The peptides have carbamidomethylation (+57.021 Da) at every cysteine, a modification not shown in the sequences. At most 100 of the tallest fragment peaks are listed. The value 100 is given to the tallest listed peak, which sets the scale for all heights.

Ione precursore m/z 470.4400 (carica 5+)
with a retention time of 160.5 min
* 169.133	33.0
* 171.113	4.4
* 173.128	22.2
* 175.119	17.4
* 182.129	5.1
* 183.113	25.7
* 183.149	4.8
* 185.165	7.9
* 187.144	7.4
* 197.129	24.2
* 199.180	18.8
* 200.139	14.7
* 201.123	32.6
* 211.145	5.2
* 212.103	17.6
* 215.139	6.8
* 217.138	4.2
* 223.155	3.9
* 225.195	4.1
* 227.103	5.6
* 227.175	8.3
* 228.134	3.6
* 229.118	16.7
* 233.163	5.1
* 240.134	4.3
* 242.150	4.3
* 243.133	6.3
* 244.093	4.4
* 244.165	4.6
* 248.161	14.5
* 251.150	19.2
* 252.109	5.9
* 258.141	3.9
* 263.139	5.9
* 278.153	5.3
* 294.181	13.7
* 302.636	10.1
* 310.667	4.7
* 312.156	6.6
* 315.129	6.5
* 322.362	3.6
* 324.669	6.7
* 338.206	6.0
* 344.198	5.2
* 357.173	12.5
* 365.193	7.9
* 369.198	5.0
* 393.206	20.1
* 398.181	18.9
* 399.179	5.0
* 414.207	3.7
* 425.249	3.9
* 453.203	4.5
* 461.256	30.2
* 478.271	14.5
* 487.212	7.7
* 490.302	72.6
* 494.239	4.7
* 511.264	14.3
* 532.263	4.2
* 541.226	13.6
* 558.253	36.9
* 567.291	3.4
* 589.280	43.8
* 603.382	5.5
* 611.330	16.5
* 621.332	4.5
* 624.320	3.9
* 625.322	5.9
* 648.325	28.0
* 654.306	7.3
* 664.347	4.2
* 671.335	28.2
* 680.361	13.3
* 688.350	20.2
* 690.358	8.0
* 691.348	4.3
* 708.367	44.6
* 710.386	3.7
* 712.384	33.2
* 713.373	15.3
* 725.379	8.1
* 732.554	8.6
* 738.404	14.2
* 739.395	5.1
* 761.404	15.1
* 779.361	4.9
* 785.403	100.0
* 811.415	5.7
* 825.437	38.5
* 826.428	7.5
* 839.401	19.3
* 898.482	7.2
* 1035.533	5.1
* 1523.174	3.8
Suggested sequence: DKENALMPN[Deamidated]WLHLPVGYHGR
Assignment confidence: 65%
Close rivals: DKENALMPNWLHLPVGYHGR selected as M+1 (30%)
Protein match: Fumarylacetoacetase (FAH, P16930)
Position in protein: 143-162
Organism: Homo sapiens
Labelled peaks, assuming the first: y1 = 175.119; y3 = 369.198; y4 = 532.263; y5 = 589.280; y6 = 688.350; y7 = 785.403; y7++ = 393.206; y8 = 898.482; y9 = 1035.533; y12++ = 725.379; y16+++ = 621.332; b4 = 487.212; b5 = 558.253; b6 = 671.335; b2-NH3 = 227.103; b5-NH3 = 541.226; b6-NH3 = 654.306; int(ENA) = 315.129

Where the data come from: Species sampled: Homo sapiens. Experimental condition: strain: OVISE; material: cultured cells; genotype: ARID1A mutant with tet-inducible wild-type ARID1A; treatment: doxycycline (ARID1A induction); dose: 1 µg/ml; time: 96 h; medium: RPMI 1640 with 10% fetal calf serum. Proteins were subjected to digestion with trypsin. MS2 fragmentation method: HCD.